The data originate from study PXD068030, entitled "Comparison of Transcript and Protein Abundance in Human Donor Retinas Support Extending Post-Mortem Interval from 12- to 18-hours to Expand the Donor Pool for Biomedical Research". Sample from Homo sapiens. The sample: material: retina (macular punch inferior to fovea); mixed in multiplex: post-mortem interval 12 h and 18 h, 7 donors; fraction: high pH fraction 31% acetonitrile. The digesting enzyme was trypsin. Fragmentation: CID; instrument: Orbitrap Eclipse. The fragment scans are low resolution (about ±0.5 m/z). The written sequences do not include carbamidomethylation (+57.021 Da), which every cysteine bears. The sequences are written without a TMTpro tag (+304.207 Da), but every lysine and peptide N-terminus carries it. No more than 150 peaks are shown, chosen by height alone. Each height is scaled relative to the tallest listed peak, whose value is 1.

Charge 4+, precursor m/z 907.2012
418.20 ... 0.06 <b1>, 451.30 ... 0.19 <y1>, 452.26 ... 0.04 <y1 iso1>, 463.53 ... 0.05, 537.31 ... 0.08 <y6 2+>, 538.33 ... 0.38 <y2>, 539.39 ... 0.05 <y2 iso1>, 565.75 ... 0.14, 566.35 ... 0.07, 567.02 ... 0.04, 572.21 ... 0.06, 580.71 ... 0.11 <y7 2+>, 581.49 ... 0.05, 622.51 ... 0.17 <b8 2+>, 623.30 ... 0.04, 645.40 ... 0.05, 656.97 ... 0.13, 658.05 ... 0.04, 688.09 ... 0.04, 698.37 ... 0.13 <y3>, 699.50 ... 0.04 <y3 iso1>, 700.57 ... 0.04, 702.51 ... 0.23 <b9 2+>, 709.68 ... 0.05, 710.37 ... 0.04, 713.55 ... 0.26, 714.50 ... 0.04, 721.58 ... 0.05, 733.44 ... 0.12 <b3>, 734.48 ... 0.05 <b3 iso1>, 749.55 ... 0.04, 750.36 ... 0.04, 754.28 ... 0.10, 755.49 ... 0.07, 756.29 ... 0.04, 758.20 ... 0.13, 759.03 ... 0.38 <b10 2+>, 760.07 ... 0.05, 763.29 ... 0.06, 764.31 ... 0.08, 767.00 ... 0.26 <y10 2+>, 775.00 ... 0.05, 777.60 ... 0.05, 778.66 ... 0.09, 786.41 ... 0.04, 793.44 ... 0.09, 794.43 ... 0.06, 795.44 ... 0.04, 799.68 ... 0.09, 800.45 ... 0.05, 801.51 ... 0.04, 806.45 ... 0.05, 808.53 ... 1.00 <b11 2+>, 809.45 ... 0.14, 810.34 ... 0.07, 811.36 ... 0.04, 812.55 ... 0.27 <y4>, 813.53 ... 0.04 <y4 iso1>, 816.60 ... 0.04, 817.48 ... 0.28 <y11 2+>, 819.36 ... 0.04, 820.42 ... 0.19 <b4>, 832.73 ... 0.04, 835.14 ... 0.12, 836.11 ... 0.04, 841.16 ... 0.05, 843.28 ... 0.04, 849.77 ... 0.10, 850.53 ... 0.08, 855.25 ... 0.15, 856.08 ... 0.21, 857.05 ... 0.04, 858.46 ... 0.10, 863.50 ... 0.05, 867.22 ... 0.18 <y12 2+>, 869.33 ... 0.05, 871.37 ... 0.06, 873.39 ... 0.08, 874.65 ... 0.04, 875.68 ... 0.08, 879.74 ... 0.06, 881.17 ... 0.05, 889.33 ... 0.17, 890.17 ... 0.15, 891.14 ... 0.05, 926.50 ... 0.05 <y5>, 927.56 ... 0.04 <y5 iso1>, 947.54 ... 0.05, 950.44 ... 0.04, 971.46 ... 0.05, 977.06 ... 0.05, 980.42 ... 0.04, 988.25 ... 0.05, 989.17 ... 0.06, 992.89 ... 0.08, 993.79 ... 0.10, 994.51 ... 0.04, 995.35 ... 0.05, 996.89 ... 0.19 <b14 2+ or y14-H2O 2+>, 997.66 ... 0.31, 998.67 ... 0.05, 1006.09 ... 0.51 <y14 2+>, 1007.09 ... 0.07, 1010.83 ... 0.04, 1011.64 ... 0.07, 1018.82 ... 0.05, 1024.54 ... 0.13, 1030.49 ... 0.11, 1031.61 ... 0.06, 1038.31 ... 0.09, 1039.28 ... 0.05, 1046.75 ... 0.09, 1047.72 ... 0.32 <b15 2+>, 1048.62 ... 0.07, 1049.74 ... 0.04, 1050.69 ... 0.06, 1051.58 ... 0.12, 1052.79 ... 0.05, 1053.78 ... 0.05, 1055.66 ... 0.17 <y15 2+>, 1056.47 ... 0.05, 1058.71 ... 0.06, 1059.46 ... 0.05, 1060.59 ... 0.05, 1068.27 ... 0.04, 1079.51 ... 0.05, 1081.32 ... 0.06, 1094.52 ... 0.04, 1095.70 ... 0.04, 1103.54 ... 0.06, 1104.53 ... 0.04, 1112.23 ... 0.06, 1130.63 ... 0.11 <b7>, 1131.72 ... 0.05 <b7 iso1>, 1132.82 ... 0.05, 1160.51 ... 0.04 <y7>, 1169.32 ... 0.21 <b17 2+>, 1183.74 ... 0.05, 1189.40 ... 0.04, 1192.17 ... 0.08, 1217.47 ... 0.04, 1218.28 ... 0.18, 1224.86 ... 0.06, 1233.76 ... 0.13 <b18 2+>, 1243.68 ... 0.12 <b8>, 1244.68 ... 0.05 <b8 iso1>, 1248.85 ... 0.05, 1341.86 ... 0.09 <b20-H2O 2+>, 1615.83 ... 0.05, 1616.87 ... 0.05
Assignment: LWESPNVLCLVYDVTNEESFNNCSK (secure)
Molecular formula: C147[13C]14H247N35[15N]4O51S2
Calculated monoisotopic mass: 3624.7726 Da
Mass error: +0.9 ppm
Explained intensity: 44%
Bond coverage: 19 of 24
Taxon: Homo sapiens
Order taken from the database: W2-E3, P5-V7, Y12-D13, N16-E17